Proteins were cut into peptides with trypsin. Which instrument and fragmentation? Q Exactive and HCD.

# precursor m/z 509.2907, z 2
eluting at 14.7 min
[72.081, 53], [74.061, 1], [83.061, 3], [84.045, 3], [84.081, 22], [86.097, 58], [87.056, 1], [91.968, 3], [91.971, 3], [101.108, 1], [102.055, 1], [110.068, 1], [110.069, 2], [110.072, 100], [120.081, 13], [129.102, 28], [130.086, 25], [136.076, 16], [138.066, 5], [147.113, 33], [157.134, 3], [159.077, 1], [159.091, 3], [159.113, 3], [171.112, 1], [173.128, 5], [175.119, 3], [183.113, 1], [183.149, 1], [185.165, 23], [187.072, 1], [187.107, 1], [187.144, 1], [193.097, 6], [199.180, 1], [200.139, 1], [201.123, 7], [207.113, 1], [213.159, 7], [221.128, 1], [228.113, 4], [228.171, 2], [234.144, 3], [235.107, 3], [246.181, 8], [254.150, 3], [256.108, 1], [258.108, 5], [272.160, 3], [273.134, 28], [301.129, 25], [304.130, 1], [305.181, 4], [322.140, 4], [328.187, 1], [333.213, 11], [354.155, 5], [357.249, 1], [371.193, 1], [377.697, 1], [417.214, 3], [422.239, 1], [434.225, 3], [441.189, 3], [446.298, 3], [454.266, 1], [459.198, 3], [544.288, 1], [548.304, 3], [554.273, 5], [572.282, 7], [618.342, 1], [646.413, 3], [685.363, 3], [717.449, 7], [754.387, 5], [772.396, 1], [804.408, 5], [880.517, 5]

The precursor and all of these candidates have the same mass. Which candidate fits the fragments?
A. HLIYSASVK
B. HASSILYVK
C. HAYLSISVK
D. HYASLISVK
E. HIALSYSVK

D, that is, HYASLISVK. Matches (b and y ions) = 6 for A, 4 for B, 9 for C, 12 for D and 6 for E.

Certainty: 99%
Explained peaks: {"72.081": "V immonium", "84.081": "K-17 immonium", "86.097": "L/I immonium", "101.108": "K immonium", "110.072": "H immonium", "129.102": "y1-18", "130.086": "y1-17", "136.076": "Y immonium", "147.113": "y1", "159.077": "internal AS", "159.113": "internal SV-28", "173.128": "internal SL-28", "183.113": "internal SL-18", "187.107": "internal SV", "201.123": "internal SL", "207.113": "internal YA-28", "228.171": "y2-18", "235.107": "internal YA", "246.181": "y2", "254.150": "internal ASL-18", "272.160": "internal ASL", "273.134": "a2", "301.129": "b2", "304.130": "internal YAS-18", "322.140": "internal YAS", "333.213": "y3", "354.155": "b3-18", "377.697": "b7-18^2", "441.189": "b4-18", "446.298": "y4", "459.198": "b4", "544.288": "a5", "554.273": "b5-18", "572.282": "b5", "646.413": "y6", "685.363": "b6", "717.449": "y7", "754.387": "b7-18", "772.396": "b7", "880.517": "y8"}